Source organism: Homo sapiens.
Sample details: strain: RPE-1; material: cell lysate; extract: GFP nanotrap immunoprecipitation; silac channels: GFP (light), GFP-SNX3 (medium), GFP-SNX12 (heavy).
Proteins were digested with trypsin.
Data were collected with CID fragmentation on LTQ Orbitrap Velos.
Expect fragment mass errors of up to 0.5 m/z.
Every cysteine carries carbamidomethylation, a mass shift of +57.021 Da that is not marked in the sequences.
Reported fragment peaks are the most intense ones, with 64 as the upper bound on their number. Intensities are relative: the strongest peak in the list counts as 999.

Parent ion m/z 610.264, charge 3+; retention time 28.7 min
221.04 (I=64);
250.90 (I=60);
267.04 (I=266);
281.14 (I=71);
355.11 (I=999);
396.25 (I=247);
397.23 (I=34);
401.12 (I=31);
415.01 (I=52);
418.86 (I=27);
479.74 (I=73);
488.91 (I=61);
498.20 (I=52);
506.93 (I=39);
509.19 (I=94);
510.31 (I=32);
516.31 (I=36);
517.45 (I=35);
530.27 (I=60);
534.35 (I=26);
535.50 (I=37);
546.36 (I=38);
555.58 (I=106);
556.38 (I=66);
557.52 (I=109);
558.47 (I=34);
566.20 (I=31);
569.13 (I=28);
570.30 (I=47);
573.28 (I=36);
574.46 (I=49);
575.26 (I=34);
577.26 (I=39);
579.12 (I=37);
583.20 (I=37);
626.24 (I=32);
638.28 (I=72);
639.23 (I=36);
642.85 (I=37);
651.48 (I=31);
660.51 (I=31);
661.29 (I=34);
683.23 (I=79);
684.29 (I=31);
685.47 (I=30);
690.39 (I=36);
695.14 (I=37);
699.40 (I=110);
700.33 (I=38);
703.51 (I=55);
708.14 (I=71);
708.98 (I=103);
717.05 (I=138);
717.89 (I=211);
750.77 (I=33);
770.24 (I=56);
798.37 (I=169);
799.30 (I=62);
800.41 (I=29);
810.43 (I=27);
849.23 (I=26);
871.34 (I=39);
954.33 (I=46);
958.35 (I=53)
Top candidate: SR(+10)CPDGSTCCELPSGK(+8)
Chance of being right: 0.99
Alternatives: -
PTMs: a heavy SILAC label on R2 and a heavy SILAC label on K16
Chemical formula: C57[13C]12H115N17[15N]6O28S3
Theoretical neutral mass: 1827.7669 Da
Bonds covered: 8 of 15
Protein's organism: Homo sapiens
Measured neutral mass: 1827.770 Da
Residues the ladder does not order: S1-D5, P13-K16
Peak assignments: 396.25 y4; 798.37 y7; 717.05 b12++; 699.40 y13-H2O++; 509.19 y5; 683.23 b6; 479.74 y8++; 638.28 y6; 281.14 y3-H2O; 799.30 y7 13C; 530.27 y9++; 770.24 b7; 958.35 y8; 639.23 y6 13C; 397.23 y4 13C; 510.31 y5 13C; 626.24 b5; 684.29 b6 13C